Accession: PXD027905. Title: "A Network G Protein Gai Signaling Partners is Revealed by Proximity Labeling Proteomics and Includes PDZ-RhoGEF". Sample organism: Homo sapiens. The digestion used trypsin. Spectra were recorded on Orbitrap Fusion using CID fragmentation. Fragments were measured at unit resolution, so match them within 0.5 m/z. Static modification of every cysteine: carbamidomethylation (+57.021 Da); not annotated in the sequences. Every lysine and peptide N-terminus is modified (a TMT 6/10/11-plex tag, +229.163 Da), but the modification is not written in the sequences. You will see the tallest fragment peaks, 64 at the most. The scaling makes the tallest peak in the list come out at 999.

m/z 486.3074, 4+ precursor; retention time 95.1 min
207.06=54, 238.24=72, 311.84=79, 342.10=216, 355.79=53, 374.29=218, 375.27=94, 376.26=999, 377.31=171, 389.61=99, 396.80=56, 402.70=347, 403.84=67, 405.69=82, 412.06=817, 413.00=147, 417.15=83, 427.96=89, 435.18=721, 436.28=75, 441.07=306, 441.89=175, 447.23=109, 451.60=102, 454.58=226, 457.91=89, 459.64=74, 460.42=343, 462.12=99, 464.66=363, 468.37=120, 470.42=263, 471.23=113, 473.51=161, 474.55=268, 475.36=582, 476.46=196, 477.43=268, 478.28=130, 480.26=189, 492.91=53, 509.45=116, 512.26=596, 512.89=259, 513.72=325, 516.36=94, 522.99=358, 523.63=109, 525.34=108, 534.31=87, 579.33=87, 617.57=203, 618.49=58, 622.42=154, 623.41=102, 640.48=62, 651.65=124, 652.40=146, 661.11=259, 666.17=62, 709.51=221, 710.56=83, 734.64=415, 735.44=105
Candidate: HGLEKPISFVK (prob. 0.99)
Calculated monoisotopic mass: 1941.2020 Da
Intensity explained: 44%
Cleavages seen: 5 of 10
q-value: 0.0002
Neutral mass: 1941.200 Da
Peak annotations: 238.24 (y(2) 2+), 311.84 (y(3) 2+), 376.26 (y(1)), 377.31 (y(1) isotope), 412.06 (y(5) 2+ or b(7) 3+), 441.07 (b(8) 3+), 460.42 (y(6) 2+), 475.36 (y(2)), 476.46 (y(2) isotope), 509.45 (a(3)), 512.26 (b(5) 2+), 617.57 (b(7) 2+), 622.42 (y(3)), 661.11 (b(8) 2+), 709.51 (y(4)), 710.56 (y(4) isotope), 734.64 (b(9) 2+)